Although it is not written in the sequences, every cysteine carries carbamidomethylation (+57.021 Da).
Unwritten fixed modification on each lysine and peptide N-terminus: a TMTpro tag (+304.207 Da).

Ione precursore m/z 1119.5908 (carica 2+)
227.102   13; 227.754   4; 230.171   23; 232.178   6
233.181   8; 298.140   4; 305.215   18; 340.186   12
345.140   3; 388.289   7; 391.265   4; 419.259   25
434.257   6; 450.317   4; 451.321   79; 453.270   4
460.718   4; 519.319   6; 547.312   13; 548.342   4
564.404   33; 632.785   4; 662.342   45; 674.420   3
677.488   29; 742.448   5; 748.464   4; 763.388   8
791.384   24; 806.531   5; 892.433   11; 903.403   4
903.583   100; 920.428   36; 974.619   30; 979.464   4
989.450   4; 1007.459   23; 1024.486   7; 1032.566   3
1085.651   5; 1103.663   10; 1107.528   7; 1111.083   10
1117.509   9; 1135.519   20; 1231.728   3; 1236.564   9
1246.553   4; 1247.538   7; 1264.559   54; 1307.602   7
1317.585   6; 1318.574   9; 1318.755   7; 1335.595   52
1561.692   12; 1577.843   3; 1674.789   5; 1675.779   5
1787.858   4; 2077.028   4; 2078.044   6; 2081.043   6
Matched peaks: 227.10 (int. PE); 298.14 (int. EAP); 305.22 (intact tag); 340.19 (int. PEL); 345.14 (int. ESQ); 391.27 (a1); 419.26 (b1); 451.32 (y1); 453.27 (int. PELL); 519.32 (a2); 547.31 (b2); 564.40 (y2); 662.34 (b3); 677.49 (y3); 763.39 (a4); 791.38 (b4); 806.53 (y4); 892.43 (a5); 903.40 (b5-17); 903.58 (y5); 920.43 (b5); 974.62 (y6); 979.46 (a6); 989.45 (b6-18); 1007.46 (b6); 1085.65 (y7-18); 1103.66 (y7); 1107.53 (a7); 1111.08 (p-17^2); 1117.51 (b7-18); 1135.52 (b7); 1231.73 (y8); 1236.56 (a8); 1246.55 (b8-18); 1247.54 (b8-17); 1264.56 (b8); 1307.60 (a9); 1317.59 (b9-18); 1318.57 (b9-17); 1318.76 (y9); 1335.60 (b9); 1561.69 (b11); 1674.79 (b12); 1675.78 (b12+i); 1787.86 (b13)
Sequence: NQDEESQEAPELLK
Conf.: 0.99
Not ruled out: none in contention
Mods: only the fixed ones | Chemical formula: C83[13C]14H158N20[15N]4O35 | Calculated monoisotopic mass: 2237.1673 Da | Precursor error: -0.1 ppm | Protein: ATP-binding cassette sub-family F member 1 (ABCF1, Q8NE71) | Residues: 590-603 | Order not fixed by the main ion series: none

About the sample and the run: Sample from Homo sapiens. Sample details: material: cells. Enzyme used for proteolysis: trypsin. Fragmentation: HCD.